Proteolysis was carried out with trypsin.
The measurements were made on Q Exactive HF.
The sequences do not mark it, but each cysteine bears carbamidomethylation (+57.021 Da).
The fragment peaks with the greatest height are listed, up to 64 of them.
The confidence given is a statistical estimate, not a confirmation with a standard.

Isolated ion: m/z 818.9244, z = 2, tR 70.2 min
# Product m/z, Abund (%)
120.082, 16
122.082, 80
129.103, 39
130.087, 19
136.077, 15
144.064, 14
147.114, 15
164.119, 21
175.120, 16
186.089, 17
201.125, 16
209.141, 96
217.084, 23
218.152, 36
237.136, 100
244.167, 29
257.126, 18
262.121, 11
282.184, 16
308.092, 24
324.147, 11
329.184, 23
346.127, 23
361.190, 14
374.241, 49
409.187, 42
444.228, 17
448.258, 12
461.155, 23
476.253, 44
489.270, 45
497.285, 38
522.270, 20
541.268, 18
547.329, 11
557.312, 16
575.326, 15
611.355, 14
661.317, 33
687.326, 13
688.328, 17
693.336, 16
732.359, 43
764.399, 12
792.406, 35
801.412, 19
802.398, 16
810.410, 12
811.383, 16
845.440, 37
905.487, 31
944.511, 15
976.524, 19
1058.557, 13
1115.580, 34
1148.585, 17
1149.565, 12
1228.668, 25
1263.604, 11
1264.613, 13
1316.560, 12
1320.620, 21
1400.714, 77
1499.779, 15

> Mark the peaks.
147.114 (y1), 218.152 (y2), 374.241 (y4), 489.270 (y5), 661.317 (y7), 732.359 (y8), 845.440 (y9), 944.511 (y10), 1058.557 (y11), 1115.580 (y12), 1228.668 (y13), 1400.714 (y15), 1499.779 (y16), 237.136 (b2), 409.187 (b4), 522.270 (b5), 693.336 (b7), 792.406 (b8), 905.487 (b9), 976.524 (b10), 1148.585 (b12), 1263.604 (b13), 1320.620 (b14), 129.103 (y1-H2O), 130.087 (y1-NH3), 201.125 (y2-NH3), 209.141 (a2), 810.410 (parent-NH3^2), 1264.613 (b13+i)

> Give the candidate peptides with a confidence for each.
HVGDLGNVIAGDDGVAK
Probability correct: 99%

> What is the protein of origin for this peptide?
superoxide dismutase (A0A4D5S5U8, Ixodes scapularis), residues 86 to 102 (shared; other genes: 3).

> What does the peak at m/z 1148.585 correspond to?
Identity of m/z 1148.585: b12 - the first 12 residues (HVGDLGNVIAGD), charge 1+.

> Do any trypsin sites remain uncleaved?
Count: 0.

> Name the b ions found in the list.
b2, b4, b5, b7, b8, b9, b10, b12, b13 and b14.